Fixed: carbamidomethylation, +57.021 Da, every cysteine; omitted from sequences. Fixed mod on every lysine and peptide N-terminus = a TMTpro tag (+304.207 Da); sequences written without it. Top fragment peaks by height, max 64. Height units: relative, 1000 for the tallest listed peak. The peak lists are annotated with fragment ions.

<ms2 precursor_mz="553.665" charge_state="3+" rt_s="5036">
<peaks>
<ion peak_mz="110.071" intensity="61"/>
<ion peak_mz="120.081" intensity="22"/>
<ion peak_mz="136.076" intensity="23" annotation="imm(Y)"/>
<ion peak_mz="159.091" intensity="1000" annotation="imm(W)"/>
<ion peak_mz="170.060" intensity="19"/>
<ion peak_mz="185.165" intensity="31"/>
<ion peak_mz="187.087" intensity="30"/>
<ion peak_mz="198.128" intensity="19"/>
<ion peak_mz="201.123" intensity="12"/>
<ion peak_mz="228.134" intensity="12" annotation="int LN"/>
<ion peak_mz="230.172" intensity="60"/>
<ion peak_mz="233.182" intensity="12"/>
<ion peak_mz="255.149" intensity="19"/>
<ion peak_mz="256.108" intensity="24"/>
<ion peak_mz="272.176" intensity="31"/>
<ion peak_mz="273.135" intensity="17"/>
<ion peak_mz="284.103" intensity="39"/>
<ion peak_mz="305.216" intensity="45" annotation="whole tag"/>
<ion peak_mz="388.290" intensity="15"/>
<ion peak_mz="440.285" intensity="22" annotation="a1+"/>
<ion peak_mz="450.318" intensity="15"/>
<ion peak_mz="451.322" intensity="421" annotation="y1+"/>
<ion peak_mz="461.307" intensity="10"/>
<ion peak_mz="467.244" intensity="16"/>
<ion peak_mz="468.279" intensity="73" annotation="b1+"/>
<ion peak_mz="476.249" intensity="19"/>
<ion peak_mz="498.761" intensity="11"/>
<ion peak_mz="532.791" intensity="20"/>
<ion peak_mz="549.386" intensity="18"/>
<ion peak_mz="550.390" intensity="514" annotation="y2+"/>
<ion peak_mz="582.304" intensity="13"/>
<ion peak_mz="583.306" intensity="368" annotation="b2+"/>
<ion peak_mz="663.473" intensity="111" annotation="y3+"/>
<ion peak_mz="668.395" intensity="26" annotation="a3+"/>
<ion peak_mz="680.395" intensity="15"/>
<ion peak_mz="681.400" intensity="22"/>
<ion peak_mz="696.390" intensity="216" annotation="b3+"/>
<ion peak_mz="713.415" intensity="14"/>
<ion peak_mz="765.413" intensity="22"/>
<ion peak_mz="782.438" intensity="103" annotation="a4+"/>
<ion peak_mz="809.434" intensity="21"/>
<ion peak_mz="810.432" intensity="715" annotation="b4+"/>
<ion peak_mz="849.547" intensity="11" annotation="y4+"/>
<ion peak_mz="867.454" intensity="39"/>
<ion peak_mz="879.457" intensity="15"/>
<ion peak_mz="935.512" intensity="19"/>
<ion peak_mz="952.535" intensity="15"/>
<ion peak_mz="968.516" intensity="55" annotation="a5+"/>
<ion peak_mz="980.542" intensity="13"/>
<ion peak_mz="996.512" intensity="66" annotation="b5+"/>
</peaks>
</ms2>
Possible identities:
* YDLNWLVK, high, 99%
Modifications: only the fixed ones; Formula: C67[13C]14H125N13[15N]4O19; Monoisotopic mass: 1657.9689 Da; Intensity explained: 84%

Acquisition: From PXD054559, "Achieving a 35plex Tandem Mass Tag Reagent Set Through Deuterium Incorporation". Origin (species): Homo sapiens. Recorded for this sample: material: cells. Proteins were proteolysed with trypsin. Dissociation method: HCD.